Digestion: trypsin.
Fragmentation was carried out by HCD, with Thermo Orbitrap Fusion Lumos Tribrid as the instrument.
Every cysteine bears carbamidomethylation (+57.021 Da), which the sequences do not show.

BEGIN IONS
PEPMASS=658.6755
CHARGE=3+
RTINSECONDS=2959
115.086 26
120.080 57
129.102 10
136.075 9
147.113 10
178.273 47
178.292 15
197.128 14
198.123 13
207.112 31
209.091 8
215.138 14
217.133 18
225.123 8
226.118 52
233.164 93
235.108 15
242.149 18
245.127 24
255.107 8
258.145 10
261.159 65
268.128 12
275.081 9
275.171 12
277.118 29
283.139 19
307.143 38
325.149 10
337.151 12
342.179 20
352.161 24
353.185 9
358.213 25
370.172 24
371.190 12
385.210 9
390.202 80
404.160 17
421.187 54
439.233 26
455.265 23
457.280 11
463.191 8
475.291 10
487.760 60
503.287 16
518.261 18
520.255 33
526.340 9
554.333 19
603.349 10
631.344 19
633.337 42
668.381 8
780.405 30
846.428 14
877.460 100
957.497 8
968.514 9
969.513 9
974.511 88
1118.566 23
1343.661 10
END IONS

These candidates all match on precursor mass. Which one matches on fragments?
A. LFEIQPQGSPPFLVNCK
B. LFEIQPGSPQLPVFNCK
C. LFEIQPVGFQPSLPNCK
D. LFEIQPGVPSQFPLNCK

A, which is LFEIQPQGSPPFLVNCK. b and y ions matched to peaks: 15 for A, 11 for B, 8 for C and 8 for D.

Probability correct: 99%
Peak assignments:
120.080,immonium F
129.102,y1-H2O
147.113,y1
198.123,internal QP-CO
217.133,internal PF-CO
226.118,internal QP
233.164,a2
242.149,internal IQ
245.127,internal PF
261.159,b2
275.081,internal NC
277.118,internal FE
283.139,internal PQG
307.143,y2
342.179,internal PPF
358.213,internal PFL
370.172,internal PQGS
371.190,internal EIQ
390.202,b3
404.160,y3-NH3
421.187,y3
439.233,y7++
455.265,internal PPFL
457.280,internal PFLV
475.291,a4
487.760,y8++
503.287,b4
518.261,internal FEIQ
520.255,y4
554.333,internal PPFLV
603.349,a5
631.344,b5
633.337,y5
780.405,y6
877.460,y7
974.511,y8
1118.566,y10